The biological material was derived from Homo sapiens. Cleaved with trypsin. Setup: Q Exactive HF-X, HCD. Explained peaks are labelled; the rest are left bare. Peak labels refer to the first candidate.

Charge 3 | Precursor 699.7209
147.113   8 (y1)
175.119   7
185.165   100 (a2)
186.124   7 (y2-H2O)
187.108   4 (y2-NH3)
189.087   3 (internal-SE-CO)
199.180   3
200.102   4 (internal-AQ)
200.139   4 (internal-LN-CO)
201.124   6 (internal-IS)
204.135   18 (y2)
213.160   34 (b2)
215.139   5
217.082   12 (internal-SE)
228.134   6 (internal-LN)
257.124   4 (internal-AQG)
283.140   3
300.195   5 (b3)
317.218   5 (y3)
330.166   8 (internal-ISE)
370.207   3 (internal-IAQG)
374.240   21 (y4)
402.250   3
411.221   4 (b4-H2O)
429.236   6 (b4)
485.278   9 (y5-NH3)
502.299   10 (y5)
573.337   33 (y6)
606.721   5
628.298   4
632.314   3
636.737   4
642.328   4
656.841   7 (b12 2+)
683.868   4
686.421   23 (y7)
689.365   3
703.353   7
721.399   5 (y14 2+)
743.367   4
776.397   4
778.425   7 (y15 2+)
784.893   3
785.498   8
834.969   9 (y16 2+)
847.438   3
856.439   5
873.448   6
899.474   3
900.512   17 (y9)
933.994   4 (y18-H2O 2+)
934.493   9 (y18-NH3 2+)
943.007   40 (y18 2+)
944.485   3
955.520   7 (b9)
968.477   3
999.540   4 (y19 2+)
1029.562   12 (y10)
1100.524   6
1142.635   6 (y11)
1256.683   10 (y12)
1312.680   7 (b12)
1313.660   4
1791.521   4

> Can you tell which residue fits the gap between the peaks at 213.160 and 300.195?
A residue mass of 87.032, that of serine (S), matches the observed gap of 87.035.

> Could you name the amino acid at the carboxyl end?
The residue is lysine (K).

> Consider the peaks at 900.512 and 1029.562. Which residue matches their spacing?
Taking the difference yields 129.050, in agreement with glutamate (E), residue mass 129.043.

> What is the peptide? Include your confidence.
VISELNGKNIEDVIAQGIGK [99%]

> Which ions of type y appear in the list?
y1, y2, y3, y4, y5, y6, y7, y9, y10, y11, y12, y14, y15, y16, y18 and y19.